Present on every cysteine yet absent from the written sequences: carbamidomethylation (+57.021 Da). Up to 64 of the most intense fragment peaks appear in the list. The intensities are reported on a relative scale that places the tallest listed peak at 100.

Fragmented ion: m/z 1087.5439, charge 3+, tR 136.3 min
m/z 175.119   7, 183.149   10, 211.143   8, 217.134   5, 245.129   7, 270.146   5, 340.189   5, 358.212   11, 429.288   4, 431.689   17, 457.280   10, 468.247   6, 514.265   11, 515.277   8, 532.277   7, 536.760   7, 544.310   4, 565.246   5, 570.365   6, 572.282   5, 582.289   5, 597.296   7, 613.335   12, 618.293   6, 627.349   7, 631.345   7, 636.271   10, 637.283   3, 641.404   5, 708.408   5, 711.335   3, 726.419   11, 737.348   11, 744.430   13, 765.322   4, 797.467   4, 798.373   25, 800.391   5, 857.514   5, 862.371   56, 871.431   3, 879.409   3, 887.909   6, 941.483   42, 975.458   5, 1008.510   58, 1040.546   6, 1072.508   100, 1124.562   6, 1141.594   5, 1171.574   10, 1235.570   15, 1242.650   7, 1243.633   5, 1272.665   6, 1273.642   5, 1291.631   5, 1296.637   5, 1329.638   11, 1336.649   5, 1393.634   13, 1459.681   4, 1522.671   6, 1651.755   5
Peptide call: LSSPFLVLATQNPLEQEGTYPLPEAQM(ox)DR, very likely, 90%
PTMs: oxidation on M27
Molecular formula: C144H226N36O48S
Calculated monoisotopic mass: 3259.6071 Da
Mass error: +0.9 ppm
Matched intensity: 72%
Bonds covered: 13 of 28
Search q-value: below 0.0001
Protein match: ATPase (B9G79_05365, A0A1Z3ND71)
Organism: Bdellovibrio bacteriovorus
Assigned peaks: 175.119: y1 | 183.149: PL-CO internal | 211.143: PL internal | 217.134: PF-CO internal | 245.129: PF internal | 270.146: b3-H2O | 340.189: PLE internal | 358.212: PFL internal | 431.689: y7++ | 457.280: PFLV internal | 468.247: PLEQ internal | 514.265: b5-H2O | 532.277: b5 | 536.760: y9++ | 565.246: y4 | 570.365: PFLVL internal | 572.282: y5-CH4SO | 618.293: y10++ | 627.349: b6-H2O | 636.271: y5 | 641.404: PFLVLA internal | 726.419: b7-H2O | 744.430: b7 | 765.322: y6 | 798.373: y7-CH4SO | 857.514: b8 | 862.371: y7 | 975.458: y8 | 1008.510: y9-CH4SO | 1072.508: y9 | 1171.574: y10-CH4SO | 1235.570: y10 | 1329.638: y12-CH4SO | 1393.634: y12 | 1522.671: y13

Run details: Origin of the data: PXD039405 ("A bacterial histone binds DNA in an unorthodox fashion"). Recorded for this sample: organism: Bdellovibrio bacteriovorus; material: cells; extract: whole cell extract; method: Q Exactive, HCD, 120 min gradient. Protease for the digest: trypsin. Precursor fragmentation: HCD.